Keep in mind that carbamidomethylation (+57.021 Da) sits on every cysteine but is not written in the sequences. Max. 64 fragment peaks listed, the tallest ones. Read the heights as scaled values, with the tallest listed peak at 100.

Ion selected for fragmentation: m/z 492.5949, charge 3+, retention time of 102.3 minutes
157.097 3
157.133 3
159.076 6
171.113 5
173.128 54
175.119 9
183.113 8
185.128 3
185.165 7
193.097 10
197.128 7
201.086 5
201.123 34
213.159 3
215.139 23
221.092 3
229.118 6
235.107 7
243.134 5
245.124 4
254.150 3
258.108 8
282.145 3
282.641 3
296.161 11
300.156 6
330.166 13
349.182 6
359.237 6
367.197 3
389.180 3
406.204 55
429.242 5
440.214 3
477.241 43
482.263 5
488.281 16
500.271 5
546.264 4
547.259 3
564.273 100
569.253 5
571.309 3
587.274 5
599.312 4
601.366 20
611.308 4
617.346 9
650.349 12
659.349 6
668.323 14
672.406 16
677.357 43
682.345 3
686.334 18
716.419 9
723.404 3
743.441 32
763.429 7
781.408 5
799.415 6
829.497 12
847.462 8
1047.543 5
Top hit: TVEVAEGILSAGSSR, probability 0.99
PTMs: none; Molecular formula: C61H106N18O24; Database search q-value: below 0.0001; Taxon: Aquifex aeolicus; Measured neutral mass: 1474.763 Da; Order not fixed by the main ion series: T1-V2
Assigned peaks: internal SA 159.076, internal VA 171.113, a2+ 173.128, y1+ 175.119, b2-H2O+ 183.113, internal AE 201.086, b2+ 201.123, internal VE 229.118, y2-NH3+ 245.124, internal AEG 258.108, internal EVA-H2O 282.145, y6++ 282.641, internal EVA 300.156, b3+ 330.166, y3+ 349.182, y4-NH3+ 389.180, y4+ 406.204, y5+ 477.241, b5-H2O+ 482.263, b5+ 500.271, y6-H2O+ 546.264, y6+ 564.273, b6-H2O+ 611.308, y7-H2O+ 659.349, b7-H2O+ 668.323, y7+ 677.357, b7+ 686.334, b8-H2O+ 781.408, b8+ 799.415, y9+ 847.462, y11+ 1047.543
Likely also present: EIAALEALR, 2+, precursor 493.29. Ions: b2+ 243.134, y3+ 359.237, y4+ 488.281, y5+ 601.366, y6+ 672.406, y7+ 743.441

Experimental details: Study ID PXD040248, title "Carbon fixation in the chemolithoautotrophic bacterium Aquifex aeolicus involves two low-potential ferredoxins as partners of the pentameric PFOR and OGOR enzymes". The specimen is from Aquifex aeolicus. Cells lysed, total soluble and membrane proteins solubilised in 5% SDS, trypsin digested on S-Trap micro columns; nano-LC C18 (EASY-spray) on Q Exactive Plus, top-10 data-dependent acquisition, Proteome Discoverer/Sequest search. Cleaved with trypsin. For these spectra the fragmentation method was HCD.